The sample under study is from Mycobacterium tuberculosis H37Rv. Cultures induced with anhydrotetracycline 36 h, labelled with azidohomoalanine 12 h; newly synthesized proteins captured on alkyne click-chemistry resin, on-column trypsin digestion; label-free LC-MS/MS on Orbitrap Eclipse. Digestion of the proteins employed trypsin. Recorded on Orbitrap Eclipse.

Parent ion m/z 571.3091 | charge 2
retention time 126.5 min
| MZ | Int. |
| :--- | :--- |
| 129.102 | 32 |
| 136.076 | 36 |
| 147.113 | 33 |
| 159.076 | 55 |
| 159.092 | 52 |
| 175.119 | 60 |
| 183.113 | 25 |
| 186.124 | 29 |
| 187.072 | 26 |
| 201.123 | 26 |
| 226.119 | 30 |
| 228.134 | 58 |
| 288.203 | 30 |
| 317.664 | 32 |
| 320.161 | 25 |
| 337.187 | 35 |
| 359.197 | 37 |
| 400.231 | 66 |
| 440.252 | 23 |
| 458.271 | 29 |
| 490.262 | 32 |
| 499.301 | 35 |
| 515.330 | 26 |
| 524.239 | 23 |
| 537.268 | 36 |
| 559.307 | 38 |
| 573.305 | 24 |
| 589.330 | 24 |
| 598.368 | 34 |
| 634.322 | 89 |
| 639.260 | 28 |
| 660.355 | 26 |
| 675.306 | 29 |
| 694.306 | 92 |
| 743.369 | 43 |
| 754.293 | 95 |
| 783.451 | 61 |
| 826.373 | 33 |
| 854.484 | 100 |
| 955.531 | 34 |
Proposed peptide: WTAGQVVPQR
Conf.: 0.99
Mods: none
Formula: C51H80N16O14
Calculated mass: 1140.6040 Da
Error: -0.3 ppm
Explained intensity: 27%
Bond coverage: 7 of 9
Organism: Mycobacterium tuberculosis
Precursor neutral mass: 1140.604 Da
Order not fixed by the main ion series: G4-Q5, P8-Q9
Peak identities: 159.092 -> imm W, 175.119 -> y1, 400.231 -> y3, 499.301 -> y4, 598.368 -> y5, 783.451 -> y7, 854.484 -> y8, 955.531 -> y9